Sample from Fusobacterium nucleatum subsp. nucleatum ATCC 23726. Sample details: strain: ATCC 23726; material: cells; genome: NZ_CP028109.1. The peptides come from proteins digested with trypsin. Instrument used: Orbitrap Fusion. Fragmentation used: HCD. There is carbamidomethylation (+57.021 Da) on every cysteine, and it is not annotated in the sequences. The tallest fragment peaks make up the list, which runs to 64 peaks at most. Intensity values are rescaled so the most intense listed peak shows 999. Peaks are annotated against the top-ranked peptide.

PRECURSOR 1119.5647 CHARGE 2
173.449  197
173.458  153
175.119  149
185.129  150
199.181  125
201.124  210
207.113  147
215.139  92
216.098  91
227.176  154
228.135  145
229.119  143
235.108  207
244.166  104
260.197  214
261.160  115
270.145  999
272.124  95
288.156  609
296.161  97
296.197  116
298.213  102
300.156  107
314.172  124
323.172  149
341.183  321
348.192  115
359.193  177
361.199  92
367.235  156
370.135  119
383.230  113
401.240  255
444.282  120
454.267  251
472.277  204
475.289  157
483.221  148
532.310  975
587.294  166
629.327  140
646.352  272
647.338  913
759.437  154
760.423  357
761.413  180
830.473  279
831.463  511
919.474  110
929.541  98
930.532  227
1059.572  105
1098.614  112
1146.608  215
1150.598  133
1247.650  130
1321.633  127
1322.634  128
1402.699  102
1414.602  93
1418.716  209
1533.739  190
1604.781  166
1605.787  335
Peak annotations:
mz,ion
216.10,int GGT
260.20,y(2)
270.15,b(3)-H2O
288.16,b(3)
298.21,int ILA
300.16,int EVA
348.19,int LAY
383.23,b(4)-H2O
401.24,b(4)
444.28,a(5)
454.27,b(5)-H2O
472.28,b(5)
475.29,y(5)
532.31,y(6)
629.33,y(7)-NH3
646.35,y(7)
759.44,y(8)
830.47,y(9)
929.54,y(10)
Peptide: SSILAYADGNTSEVALNGGGTLK
ID confidence: 0.90
Mods: none
Calculated monoisotopic mass: 2237.1176 Da
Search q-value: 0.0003
Source protein: Outer membrane autotransporter barrel domain protein (HMPREF0397_1639, D5REK4)
Organism: Fusobacterium nucleatum
Order not shown by the fragments: S1-I3, Y6-E13, G19-T21, L22-K23